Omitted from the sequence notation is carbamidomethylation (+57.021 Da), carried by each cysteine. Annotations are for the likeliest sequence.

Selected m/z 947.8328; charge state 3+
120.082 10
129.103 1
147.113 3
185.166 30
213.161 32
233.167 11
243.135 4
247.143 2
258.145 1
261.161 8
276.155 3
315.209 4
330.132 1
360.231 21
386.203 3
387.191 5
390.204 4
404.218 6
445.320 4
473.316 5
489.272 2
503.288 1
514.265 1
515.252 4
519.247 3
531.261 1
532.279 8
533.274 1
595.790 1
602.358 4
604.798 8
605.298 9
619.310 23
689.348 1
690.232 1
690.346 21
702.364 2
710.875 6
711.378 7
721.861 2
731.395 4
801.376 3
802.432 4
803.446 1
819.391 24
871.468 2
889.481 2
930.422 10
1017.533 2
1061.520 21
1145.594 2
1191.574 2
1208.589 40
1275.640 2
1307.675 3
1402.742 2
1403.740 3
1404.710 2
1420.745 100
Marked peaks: 147.113 = y1 +K | 276.155 = y2 +E | 404.218 = y3 +Q | 532.279 = y4 +Q | 619.310 = y5 +S | 690.346 = y6 +A | 819.391 = y7 +E | 1061.520 = y9 +LE | 531.261 = y9^2+ | 1208.589 = y10 +F | 604.798 = y10^2+ | 1420.745 = y12 +IV | 710.875 = y12^2+ | 711.378 = b13^2+ | 258.145 = y2-H2O | 386.203 = y3-H2O | 387.191 = y3-NH3 | 514.265 = y4-H2O | 515.252 = y4-NH3 | 801.376 = y7-H2O | 930.422 = y8-H2O | 595.790 = y10-H2O^2+ | 1402.742 = y12-H2O | 702.364 = y12-NH3^2+ | 1403.740 = b13-H2O | 129.103 = a1 | 185.166 = int. IV-CO | 213.161 = int. IV | 233.167 = int. FL-CO | 243.135 = int. LE | 261.161 = int. FL | 330.132 = int. EEA | 360.231 = int. IVF | 390.204 = int. FLE | 473.316 = int. IVFL | 489.272 = int. VFLE | 519.247 = int. FLEE | 120.082 = immonium F | 605.298 = y10^2+ iso1
Candidate peptides:
#1 [Carbamyl]-LRDHLLGVSDSGKIVFLEEASQQEK (fairly confident)
Modifications: carbamylation on the N-terminus
Molecular formula: C123H201N35O42
Calculated monoisotopic mass: 2840.4668 Da
Mass error: +3.4 ppm
Backbone bonds with an ion: 10 of 24
Protein match: Guanine deaminase (GDA, Q9Y2T3)
Position in protein: 29-53
Species: Homo sapiens
Precursor neutral mass: 2840.477 Da

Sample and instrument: The sample was taken from Homo sapiens. Fragment ions were generated by HCD.